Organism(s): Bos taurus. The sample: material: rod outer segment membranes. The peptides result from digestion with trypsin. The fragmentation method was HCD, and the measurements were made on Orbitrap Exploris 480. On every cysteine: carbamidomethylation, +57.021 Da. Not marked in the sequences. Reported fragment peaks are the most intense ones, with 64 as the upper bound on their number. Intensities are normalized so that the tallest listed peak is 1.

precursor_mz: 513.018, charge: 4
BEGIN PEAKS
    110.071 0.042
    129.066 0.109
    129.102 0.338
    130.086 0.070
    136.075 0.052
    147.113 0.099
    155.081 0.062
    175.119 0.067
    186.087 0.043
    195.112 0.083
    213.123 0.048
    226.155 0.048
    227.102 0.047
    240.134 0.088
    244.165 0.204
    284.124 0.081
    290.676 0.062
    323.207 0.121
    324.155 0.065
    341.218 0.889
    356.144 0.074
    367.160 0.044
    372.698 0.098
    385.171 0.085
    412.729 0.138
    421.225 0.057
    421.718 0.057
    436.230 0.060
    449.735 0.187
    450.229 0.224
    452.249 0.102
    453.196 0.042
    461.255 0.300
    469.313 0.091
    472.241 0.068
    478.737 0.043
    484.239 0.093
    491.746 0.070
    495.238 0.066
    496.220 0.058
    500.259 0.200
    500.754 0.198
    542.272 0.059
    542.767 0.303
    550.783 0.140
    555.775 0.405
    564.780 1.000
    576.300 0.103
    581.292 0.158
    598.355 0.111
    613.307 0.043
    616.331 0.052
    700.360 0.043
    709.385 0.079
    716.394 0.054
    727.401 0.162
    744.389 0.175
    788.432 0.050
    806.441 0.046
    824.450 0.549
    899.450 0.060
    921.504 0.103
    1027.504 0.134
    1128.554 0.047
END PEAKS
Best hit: GAGPHRPAPGETPPEEKPPK
Estimated confidence: 0.99
Formula: C90H141N27O28 | Monoisotopic mass: 2048.0439 Da | Matched intensity: 77% | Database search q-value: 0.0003 | Protein: Rod outer segment membrane protein 1 (ROM1, P52205) | Species: Bos taurus | Neutral mass: 2048.043 Da
Fragment ions: {"110.071": "imm(H)", "129.066": "b2", "129.102": "y1-H2O", "130.086": "y1-NH3", "147.113": "y1", "155.081": "int(GP)", "186.087": "b3", "195.112": "int(PP)", "226.155": "y2-H2O", "227.102": "int(PE)", "244.165": "y2", "284.124": "int(PGE)", "290.676": "y5-H2O 2+", "323.207": "y3-H2O", "324.155": "int(PPE)", "341.218": "y3", "356.144": "int(PEE)", "372.698": "b8 2+", "385.171": "int(PGET)", "412.729": "y7 2+", "421.225": "b9 2+", "449.735": "b10 2+", "452.249": "y8-H2O 2+", "453.196": "int(PPEE)", "461.255": "y8 2+", "469.313": "y4", "484.239": "int(PEEK)", "555.775": "b12-H2O 2+", "564.780": "b12 2+", "576.300": "b6", "581.292": "int(PPEEK)", "598.355": "y5", "613.307": "b13 2+", "709.385": "y6-H2O", "716.394": "a8", "727.401": "y6", "744.389": "b8", "806.441": "y7-H2O", "824.450": "y7", "921.504": "y8", "1027.504": "b11", "1128.554": "b12"}